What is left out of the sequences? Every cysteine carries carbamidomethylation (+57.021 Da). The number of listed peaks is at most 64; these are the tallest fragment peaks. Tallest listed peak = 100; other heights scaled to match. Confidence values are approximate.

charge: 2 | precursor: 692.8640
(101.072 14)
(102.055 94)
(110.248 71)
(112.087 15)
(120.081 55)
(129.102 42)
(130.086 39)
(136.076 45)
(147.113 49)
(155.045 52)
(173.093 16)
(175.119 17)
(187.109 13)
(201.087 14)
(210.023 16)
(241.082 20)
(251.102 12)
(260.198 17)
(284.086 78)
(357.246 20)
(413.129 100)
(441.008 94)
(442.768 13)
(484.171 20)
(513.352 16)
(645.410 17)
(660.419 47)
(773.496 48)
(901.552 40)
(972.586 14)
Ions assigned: 147.113: y1 +K, 260.198: y2 +L, 357.246: y3 +P, 513.352: y4 +R, 660.419: y5 +F, 773.496: y6 +I, 901.552: y7 +Q, 972.586: y8 +A, 155.045: b2 +GN[Ammonia-loss], 284.086: b3 +E, 413.129: b4 +E, 484.171: b5 +A, 129.102: y1-18, 130.086: y1-17, 442.768: y7-17^2+, 173.093: int. EA-28, 201.087: int. EA, 101.072: immonium Q, 102.055: immonium E, 112.087: immonium R-17, 120.081: immonium F
Peptide call: GN[Ammonia-loss]EEAQIFRPLK [more likely than not]
Observed mass: 1383.713 Da

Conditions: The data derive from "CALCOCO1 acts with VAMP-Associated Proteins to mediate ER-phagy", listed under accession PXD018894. Species: Homo sapiens. Conditions of this sample: strain: Flp-In T-REx HEK293; material: cell lysate; genotype: stable expression of EGFP-CALCOCO1; treatment: bait: EGFP-CALCOCO1; extract: GFP immunoprecipitate. The proteins underwent trypsin digestion. How were the spectra acquired? On Q Exactive, using HCD.